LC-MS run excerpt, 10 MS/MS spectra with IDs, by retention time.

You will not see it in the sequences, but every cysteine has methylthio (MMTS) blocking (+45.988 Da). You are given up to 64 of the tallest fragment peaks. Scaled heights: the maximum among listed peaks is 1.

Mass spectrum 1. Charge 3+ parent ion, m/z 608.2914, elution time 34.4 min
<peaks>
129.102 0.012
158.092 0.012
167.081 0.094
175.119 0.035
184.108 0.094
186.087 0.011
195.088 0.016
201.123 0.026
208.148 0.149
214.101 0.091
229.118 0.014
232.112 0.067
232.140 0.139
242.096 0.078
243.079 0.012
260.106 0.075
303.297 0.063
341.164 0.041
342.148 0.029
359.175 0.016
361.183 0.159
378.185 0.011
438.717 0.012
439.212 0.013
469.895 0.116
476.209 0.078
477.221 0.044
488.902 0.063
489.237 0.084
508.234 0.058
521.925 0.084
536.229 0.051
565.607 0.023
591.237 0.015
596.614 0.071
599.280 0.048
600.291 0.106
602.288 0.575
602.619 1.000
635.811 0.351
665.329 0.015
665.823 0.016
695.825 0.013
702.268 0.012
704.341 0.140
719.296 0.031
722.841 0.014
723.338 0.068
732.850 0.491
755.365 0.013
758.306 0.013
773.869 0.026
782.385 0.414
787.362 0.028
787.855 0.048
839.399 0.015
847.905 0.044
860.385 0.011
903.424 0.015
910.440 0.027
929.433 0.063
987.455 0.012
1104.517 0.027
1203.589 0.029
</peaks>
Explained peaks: 602.619 = p-17^3, 602.288 = p-18^3, 732.850 = y13^2, 782.385 = y14^2, 635.811 = y11^2, 361.183 = y3, 704.341 = y12^2, 232.140 = y2, 600.291 = y10^2, 489.237 = y13^3+i, 521.925 = y14^3, 476.209 = y4, 242.096 = b2-18, 260.106 = b2, 723.338 = b13-17^2, 232.112 = a2, 929.433 = y8, 488.902 = y13^3, 536.229 = b5-17, 787.855 = b14-17^2, 847.905 = y15^2, 341.164 = b3-18, 175.119 = y1, 719.296 = y6, 342.148 = b3-17, 787.362 = b14-18^2, 773.869 = y14-17^2, 565.607 = y15^3, 665.823 = b12-17^2, 359.175 = b3, 195.088 = internal GH, 665.329 = b12-18^2, 839.399 = y15-17^2, 591.237 = y5, 722.841 = b13-18^2, 439.212 = b8-17^2, 695.825 = y12-17^2, 243.079 = b2-17, 438.717 = b8-18^2, 702.268 = y6-17, 158.092 = y1-17, 186.087 = internal AN
Assignment: QMVGHANRPLQDDEGR - very strong
Formula: C73H119N27O26S; Taxon: Mus musculus; Specificity: one end was not made by the enzyme

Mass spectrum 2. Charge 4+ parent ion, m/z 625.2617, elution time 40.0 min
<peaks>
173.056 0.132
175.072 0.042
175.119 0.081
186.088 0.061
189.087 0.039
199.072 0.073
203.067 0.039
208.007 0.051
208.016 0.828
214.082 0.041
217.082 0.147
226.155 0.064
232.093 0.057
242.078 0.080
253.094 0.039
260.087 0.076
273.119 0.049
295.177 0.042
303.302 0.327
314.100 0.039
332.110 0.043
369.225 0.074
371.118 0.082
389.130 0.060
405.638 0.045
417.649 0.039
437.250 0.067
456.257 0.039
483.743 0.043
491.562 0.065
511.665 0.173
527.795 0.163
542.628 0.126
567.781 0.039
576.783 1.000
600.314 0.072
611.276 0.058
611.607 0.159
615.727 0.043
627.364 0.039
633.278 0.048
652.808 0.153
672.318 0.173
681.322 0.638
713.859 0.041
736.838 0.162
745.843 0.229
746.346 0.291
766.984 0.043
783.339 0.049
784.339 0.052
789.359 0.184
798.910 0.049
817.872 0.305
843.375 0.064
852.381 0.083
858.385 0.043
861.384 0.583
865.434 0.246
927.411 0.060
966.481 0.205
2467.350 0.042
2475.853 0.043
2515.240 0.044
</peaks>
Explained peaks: 681.322 = y13^2, 861.384 = y17^2, 817.872 = y16^2, 746.346 = y14^2+i, 865.434 = y7, 745.843 = y14^2, 966.481 = y8, 789.359 = y15^2, 672.318 = y13-18^2, 736.838 = y14-18^2, 652.808 = y12^2, 217.082 = internal SE, 173.056 = b2, 852.381 = y17-18^2, 371.118 = b4-18, 175.119 = y1, 242.078 = b3-18, 260.087 = b3, 199.072 = internal SE-18, 600.314 = y4, 437.250 = y3, 186.088 = internal GQ, 389.130 = b4, 232.093 = a3, 273.119 = internal SGQ, 332.110 = internal SED, 483.743 = y8^2, 175.072 = internal DS-28, 189.087 = internal SE-28, 203.067 = internal DS, 314.100 = internal SED-18
Assignment: DGSEDSGQSGSEGGSGHTGAHYVYR isolated at M+1 - very strong
Formula: C100H145N33O43; Taxon: Mus musculus

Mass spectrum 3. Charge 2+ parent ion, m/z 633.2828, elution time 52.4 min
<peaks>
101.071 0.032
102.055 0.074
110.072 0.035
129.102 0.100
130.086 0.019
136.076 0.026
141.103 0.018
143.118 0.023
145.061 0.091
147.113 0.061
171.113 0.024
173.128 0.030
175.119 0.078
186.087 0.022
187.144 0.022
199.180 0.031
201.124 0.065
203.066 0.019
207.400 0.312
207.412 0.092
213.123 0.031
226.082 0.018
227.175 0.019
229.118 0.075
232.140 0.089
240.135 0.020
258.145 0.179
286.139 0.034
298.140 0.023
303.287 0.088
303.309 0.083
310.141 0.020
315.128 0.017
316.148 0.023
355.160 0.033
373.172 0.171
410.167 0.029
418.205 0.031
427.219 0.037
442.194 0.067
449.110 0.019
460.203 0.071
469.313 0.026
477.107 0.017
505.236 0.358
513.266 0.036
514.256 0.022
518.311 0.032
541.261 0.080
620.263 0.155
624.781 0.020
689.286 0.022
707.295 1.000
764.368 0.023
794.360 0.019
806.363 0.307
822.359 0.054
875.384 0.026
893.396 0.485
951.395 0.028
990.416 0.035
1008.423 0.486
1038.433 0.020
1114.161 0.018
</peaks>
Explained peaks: 707.295 = y7, 1008.423 = y10, 893.396 = y9, 505.236 = y5, 806.363 = y8, 258.145 = b3, 373.172 = b4, 620.263 = y6, 145.061 = b2, 232.140 = y2, 541.261 = b6-18, 175.119 = y1, 229.118 = internal LD, 102.055 = E immonium, 460.203 = b5, 442.194 = b5-18, 201.124 = internal LD-28, 990.416 = y10-18, 286.139 = internal GLD, 355.160 = b4-18, 418.205 = y4, 875.384 = y9-18, 171.113 = internal GL, 316.148 = internal LDS, 143.118 = internal GL-28, 298.140 = internal LDS-18, 689.286 = y7-18, 240.135 = b3-18, 203.066 = internal DS
Assignment: SGLDSVSDSGEGR - very strong
Formula: C48H80N16O24; Taxon: Mus musculus; Specificity: one end was not made by the enzyme

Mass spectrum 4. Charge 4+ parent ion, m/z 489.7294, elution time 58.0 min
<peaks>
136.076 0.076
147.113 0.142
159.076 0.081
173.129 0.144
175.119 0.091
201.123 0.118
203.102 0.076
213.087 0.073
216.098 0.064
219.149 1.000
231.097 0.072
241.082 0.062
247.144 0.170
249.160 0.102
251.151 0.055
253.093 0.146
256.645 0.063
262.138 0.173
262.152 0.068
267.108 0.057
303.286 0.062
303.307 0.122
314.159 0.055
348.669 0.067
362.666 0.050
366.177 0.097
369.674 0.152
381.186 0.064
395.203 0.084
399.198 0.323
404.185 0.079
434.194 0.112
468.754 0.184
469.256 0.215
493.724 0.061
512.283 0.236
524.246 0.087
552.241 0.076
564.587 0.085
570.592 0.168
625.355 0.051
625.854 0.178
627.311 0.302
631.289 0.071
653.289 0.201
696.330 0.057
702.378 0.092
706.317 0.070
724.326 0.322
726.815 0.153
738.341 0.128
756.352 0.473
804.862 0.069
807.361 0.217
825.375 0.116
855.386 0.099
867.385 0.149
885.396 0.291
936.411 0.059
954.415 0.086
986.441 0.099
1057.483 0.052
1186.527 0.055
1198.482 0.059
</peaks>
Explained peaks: 219.149 = a2, 756.352 = y6, 399.198 = y3, 627.311 = y5, 885.396 = y7, 512.283 = y4, 262.138 = y2, 247.144 = b2, 570.592 = y15^3, 726.815 = y12^2, 369.674 = y6-18^2, 867.385 = y7-18, 253.093 = internal HD, 173.129 = internal VT-28, 147.113 = y1, 738.341 = y6-18, 201.123 = internal VT, 434.194 = y7-18^2, 855.386 = y15^2, 986.441 = y8, 366.177 = internal VHE, 395.203 = internal TGVH, 159.076 = internal TG, 203.102 = internal TE-28, 213.087 = internal TE-18, 231.097 = internal TE, 804.862 = y14^2, 381.186 = y3-18, 256.645 = y4^2, 493.724 = y8^2, 267.108 = internal HE, 1186.527 = y10, 251.151 = internal IH, 314.159 = y5^2, 1057.483 = y9
Assignment: FVTGVHEEATEEDIHDK - very strong
Formula: C84H126N22O32; Specificity: one end was not made by the enzyme

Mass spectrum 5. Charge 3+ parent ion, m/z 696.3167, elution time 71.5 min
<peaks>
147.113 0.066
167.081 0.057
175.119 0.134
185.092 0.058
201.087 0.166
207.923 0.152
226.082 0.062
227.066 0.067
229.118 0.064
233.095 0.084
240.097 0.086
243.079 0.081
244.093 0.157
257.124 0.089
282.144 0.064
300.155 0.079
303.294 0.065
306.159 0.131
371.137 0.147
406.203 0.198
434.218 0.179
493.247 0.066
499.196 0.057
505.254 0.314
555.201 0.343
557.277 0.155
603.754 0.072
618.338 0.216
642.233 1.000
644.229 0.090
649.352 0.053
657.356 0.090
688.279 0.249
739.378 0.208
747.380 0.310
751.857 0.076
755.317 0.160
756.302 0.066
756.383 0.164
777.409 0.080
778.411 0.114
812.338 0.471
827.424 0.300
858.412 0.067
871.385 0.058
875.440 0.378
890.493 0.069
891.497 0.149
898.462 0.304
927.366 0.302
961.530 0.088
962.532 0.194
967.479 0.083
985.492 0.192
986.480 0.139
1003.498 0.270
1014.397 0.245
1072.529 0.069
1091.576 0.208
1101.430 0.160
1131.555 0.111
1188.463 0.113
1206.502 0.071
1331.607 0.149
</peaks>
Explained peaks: 642.233 = y6, 812.338 = y8, 555.201 = y5, 898.462 = b9, 927.366 = y9, 827.424 = b8, 1014.397 = y10, 406.203 = y4, 985.492 = b10, 201.087 = internal EA, 756.383 = b7, 755.317 = y7, 1101.430 = y11, 1331.607 = b14, 175.119 = y1, 1188.463 = y12, 967.479 = b10-18, 1072.529 = b11, 493.247 = b10^2, 185.092 = internal PS, 167.081 = internal PS-18
Assignment: KPSLNSEAASSSDGLSCGSSR isolated at M+1 - strong
Formula: C80H136N26O35S2; Taxon: Mus musculus

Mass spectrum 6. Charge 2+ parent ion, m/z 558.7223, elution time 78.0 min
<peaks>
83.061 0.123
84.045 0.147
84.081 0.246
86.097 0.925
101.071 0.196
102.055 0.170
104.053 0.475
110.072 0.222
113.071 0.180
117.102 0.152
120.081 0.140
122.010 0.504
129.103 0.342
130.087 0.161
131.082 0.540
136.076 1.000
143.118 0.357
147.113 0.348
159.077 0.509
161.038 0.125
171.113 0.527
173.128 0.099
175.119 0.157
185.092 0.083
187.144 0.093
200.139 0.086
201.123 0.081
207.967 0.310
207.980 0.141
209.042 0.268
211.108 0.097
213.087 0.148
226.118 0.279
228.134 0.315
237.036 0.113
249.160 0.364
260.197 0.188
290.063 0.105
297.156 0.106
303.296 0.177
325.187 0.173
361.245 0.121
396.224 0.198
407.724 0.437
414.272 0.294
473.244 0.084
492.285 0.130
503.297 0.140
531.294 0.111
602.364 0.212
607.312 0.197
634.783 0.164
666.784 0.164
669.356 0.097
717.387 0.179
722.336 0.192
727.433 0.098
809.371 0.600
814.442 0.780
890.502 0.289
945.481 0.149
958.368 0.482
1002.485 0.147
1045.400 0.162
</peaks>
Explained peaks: 86.097 = L/I immonium, 809.371 = y7, 131.082 = a2, 159.077 = b2, 958.368 = y8, 104.053 = M immonium, 147.113 = y1, 129.103 = y1-18, 84.081 = K-17 immonium, 607.312 = y5, 722.336 = y6, 260.197 = y2, 1045.400 = y9, 130.087 = y1-17, 492.285 = y4, 361.245 = y3, 290.063 = b3-18
Assignment: ASCSDDMTLK - very strong
Formula: C42H73N11O18S3; Specificity: one end was not made by the enzyme

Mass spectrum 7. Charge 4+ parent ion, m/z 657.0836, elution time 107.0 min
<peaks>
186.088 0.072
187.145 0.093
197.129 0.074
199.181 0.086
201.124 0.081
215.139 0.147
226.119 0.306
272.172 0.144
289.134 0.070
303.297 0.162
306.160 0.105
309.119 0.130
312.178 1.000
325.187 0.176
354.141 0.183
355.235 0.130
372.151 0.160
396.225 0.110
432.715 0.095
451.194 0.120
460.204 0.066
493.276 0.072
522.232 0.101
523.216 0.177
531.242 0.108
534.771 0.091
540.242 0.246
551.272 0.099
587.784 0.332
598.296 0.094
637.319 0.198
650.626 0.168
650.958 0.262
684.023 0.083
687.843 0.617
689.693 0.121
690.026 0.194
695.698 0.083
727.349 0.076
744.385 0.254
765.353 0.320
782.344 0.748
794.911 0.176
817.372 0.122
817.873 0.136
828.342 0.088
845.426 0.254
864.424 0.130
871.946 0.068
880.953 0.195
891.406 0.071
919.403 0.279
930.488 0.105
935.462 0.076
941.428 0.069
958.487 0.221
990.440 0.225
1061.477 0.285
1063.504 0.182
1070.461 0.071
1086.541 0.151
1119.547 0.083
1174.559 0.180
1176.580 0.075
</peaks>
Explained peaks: 312.178 = y2, 782.344 = y6, 687.843 = y12^2, 587.784 = y10^2, 765.353 = b8, 226.119 = internal PQ, 1061.477 = y9, 919.403 = y7, 744.385 = y13^2, 845.426 = y15^2, 540.242 = b6, 990.440 = y8, 637.319 = y11^2, 880.953 = y16^2, 354.141 = b4-18, 1174.559 = y10, 523.216 = b6-17, 794.911 = y14^2, 325.187 = internal PQV, 372.151 = b4, 215.139 = internal TI, 355.235 = internal VIAA, 864.424 = b9, 451.194 = b5-18, 396.225 = internal APQV, 531.242 = y9^2, 930.488 = y17^2, 522.232 = b6-18, 187.145 = internal TI-28, 1119.547 = b12-18, 695.698 = y19^3, 201.124 = internal TV, 935.462 = b10, 197.129 = internal TI-18, 186.088 = y4^3, 493.276 = internal PAPQV, 871.946 = y16-18^2, 460.204 = y7^2
Assignment: EGANPAPQVATTITVIAAHPEEDHR isolated at M+1 - very strong
Formula: C112H178N34O39; Taxon: Mus musculus

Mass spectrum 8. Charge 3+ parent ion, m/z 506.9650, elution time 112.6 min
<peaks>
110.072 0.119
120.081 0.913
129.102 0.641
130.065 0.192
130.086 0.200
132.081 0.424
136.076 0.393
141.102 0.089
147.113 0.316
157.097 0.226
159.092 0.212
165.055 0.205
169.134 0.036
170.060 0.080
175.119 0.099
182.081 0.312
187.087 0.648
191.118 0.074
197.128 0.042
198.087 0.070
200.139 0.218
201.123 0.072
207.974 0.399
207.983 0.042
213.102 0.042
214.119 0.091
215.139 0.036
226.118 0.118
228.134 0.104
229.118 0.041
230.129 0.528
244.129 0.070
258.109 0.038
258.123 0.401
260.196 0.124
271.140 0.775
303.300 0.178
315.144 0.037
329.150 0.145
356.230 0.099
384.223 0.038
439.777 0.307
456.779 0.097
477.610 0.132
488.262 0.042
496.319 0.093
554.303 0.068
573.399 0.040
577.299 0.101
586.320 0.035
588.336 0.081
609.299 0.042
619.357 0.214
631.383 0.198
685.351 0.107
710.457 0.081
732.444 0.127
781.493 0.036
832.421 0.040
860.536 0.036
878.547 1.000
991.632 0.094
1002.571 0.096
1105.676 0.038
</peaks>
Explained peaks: 878.547 = y8, 271.140 = internal GVN, 129.102 = y1-18, 230.129 = a2, 258.123 = b2, 147.113 = y1, 439.777 = y8^2, 619.357 = internal PAHTVI, 159.092 = W immonium, 130.086 = y1-17, 631.383 = y12^2, 260.196 = y2, 110.072 = H immonium, 991.632 = y9, 496.319 = y9^2, 710.457 = y6, 573.399 = y5, 384.223 = internal GVNL, 1105.676 = y10, 315.144 = b3, 860.536 = y8-18, 781.493 = y7
Assignment: AWGVNLPAHTVIIK - very strong
Formula: C72H115N19O17; Taxon: Mus musculus; Specificity: one end was not made by the enzyme

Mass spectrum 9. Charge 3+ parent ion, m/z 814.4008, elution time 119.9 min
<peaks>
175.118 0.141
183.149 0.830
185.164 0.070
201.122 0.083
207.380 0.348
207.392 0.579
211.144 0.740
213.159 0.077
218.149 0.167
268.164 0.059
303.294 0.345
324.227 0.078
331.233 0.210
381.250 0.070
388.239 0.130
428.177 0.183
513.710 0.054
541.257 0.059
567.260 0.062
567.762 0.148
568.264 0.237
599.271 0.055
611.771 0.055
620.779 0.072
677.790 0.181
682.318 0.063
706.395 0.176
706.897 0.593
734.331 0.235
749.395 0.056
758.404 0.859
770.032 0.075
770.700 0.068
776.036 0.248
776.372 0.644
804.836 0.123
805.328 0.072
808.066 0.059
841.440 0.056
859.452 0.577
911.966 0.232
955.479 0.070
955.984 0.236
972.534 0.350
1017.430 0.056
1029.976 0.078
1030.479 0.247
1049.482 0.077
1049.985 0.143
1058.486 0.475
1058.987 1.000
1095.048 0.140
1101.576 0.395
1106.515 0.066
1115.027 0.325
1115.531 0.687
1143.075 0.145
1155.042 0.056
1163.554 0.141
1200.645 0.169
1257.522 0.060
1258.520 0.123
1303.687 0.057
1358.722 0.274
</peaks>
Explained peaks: 1058.987 = y20^2+i, 758.404 = y7, 183.149 = a2, 211.144 = b2, 1115.531 = y21^2+i, 776.372 = y22^3+i, 859.452 = y8, 1058.486 = y20^2, 1101.576 = y10, 972.534 = y9, 1115.027 = y21^2, 1358.722 = y13, 776.036 = y22^3, 1030.479 = y19^2+i, 955.984 = y18^2+i, 734.331 = b14^2, 911.966 = y17^2, 331.233 = y3, 428.177 = internal PNTD, 1200.645 = y11, 218.149 = y2, 1049.985 = y20-18^2+i, 1163.554 = y22^2, 201.122 = y2-17, 1029.976 = y19^2, 324.227 = b3, 1049.482 = y20-18^2, 381.250 = b4, 955.479 = y18^2, 1106.515 = y21-17^2, 268.164 = internal PLG, 541.257 = internal PNTDL, 1155.042 = y22-17^2, 841.440 = y8-18, 599.271 = b6-18
Assignment: LPLGCSPETHGTVEITPNTDLAK isolated at M+2 - very strong
Formula: C104H171N27O36S2; Taxon: Mus musculus

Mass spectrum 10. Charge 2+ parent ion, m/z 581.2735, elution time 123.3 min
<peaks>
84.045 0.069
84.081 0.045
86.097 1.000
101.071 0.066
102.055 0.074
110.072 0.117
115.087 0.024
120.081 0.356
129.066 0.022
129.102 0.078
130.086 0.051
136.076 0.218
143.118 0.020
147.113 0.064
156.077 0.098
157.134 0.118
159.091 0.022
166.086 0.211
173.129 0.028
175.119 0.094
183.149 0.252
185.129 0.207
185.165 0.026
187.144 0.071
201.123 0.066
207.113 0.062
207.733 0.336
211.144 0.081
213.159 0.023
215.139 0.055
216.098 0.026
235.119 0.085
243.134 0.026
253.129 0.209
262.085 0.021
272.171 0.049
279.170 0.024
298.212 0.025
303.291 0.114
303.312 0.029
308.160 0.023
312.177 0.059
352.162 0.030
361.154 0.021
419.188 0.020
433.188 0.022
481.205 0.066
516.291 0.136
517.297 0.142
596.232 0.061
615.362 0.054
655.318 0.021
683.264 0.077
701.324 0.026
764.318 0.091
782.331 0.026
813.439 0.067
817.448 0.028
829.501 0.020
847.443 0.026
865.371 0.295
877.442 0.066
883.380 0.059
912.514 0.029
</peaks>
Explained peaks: 86.097 = L/I immonium, 120.081 = F immonium, 865.371 = b8-18, 166.086 = y1, 110.072 = H immonium, 764.318 = b7-18, 683.264 = b6, 102.055 = E immonium, 187.144 = internal TI-28, 84.045 = E-18 immonium, 201.123 = internal VT, 481.205 = b4, 596.232 = b5, 883.380 = b8, 215.139 = internal TI, 352.162 = b3, 173.129 = internal VT-28, 782.331 = b7, 279.170 = y2, 433.188 = b8-18^2
Assignment: DVHEDSVTIF - very strong
Formula: C51H76N12O19; Taxon: Mus musculus; Specificity: one end was not made by the enzyme

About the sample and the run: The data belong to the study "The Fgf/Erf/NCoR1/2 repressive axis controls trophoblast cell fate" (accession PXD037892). The sample comes from Mus musculus. The sample: strain: TSGFP trophoblast stem cell line; material: trophoblast stem cells; genotype: Tbl1x-3xFlag overexpression; treatment: PD0325901; dose: 3 µM; extract: anti-FLAG co-immunoprecipitation of nuclear extract, on-bead digest; method: Q Exactive HF. Enzyme: trypsin. Fragmentation = HCD.